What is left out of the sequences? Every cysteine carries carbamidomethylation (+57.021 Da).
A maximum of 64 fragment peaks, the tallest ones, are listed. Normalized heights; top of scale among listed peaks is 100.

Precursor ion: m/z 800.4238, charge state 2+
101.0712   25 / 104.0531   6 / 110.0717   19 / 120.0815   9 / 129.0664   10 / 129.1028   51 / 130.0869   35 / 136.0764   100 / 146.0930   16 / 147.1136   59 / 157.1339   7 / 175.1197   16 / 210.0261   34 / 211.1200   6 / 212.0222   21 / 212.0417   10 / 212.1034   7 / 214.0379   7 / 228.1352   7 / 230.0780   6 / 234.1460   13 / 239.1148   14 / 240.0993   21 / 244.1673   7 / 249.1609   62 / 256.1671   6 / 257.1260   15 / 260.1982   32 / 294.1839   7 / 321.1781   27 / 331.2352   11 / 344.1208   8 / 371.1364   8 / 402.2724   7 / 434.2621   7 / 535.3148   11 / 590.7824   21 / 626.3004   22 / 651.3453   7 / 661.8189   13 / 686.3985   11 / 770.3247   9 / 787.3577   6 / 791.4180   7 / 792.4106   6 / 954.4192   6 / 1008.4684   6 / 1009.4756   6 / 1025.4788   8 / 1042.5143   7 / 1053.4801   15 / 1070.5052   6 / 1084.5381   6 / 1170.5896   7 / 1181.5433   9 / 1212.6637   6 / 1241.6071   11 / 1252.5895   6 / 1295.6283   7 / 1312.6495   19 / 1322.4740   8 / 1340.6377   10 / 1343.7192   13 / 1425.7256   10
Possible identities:
* QQMENRPSVQAALK (0.99)
Modified residues: none | Error: +8.2 ppm | Intensity explained: 48% | Bonds covered: 8 of 13 | Species: Homo sapiens | Observed mass: 1598.833 Da | Termini: one end was not made by the enzyme
Peak labels:
101.0712 → a1
104.0531 → immonium M
129.1028 → y1-H2O
130.0869 → y1-NH3
147.1136 → y1
239.1148 → b2-H2O
240.0993 → b2-NH3
256.1671 → internal-AAL
257.1260 → b2
260.1982 → y2
331.2352 → y3
371.1364 → b3-NH3
402.2724 → y4
590.7824 → b10-H2O++
626.3004 → b11-H2O++
661.8189 → b12-H2O++
770.3247 → b6-NH3
787.3577 → b6
791.4180 → p-H2O++
954.4192 → b8-NH3
1042.5143 → a9
1053.4801 → b9-NH3
1070.5052 → b9
1181.5433 → b10-NH3
1212.6637 → y11
1252.5895 → b11-NH3
1312.6495 → a12
1340.6377 → b12
1343.7192 → y12

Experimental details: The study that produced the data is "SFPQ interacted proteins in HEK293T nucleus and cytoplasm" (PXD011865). The sample was sourced from Homo sapiens. Digest: trypsin. Instrument = LTQ Orbitrap Elite; fragmentation = HCD.